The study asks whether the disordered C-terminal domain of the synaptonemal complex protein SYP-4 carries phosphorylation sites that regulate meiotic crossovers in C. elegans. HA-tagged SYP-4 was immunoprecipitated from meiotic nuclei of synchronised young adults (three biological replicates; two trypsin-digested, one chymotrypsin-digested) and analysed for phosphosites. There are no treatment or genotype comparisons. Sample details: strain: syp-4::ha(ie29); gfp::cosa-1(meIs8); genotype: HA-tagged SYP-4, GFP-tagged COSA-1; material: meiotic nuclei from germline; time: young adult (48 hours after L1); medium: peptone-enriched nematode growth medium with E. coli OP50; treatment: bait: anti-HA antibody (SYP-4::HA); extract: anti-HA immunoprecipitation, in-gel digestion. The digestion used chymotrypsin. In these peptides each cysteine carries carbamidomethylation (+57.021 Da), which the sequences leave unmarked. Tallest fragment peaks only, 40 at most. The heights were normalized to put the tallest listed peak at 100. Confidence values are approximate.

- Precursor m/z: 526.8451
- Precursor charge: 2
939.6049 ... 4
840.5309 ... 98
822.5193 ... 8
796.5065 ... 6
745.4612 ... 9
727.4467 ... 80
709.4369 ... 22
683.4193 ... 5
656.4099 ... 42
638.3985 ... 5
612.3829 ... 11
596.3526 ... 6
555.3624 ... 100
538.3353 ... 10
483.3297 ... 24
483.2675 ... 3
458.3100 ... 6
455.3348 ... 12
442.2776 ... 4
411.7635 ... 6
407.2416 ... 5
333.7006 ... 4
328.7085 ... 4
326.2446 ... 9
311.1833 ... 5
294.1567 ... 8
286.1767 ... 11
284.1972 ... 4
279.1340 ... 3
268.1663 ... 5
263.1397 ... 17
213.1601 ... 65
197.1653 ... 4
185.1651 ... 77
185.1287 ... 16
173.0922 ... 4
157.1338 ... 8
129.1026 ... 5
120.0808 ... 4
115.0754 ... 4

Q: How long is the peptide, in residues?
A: 10 residues long.

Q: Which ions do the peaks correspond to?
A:
* 458.3100 = y4
* 555.3624 = y5 +P
* 656.4099 = y6 +T
* 328.7085 = y6^2
* 727.4467 = y7 +A
* 840.5309 = y8 +I
* 939.6049 = y9 +V
* 213.1601 = b2 +LV
* 326.2446 = b3 +I
* 538.3353 = y5-NH3
* 638.3985 = y6-H2O
* 709.4369 = y7-H2O
* 822.5193 = y8-H2O
* 411.7635 = y8-H2O^2
* 185.1651 = a2
* 157.1338 = int. IA-CO
* 173.0922 = int. AT
* 185.1287 = int. IA
* 268.1663 = int. IAT-H2O
* 284.1972 = int. VIA
* 286.1767 = int. IAT
* 311.1833 = int. PGR

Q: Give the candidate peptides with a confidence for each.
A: LVIATPGRIL - fairly high, 95%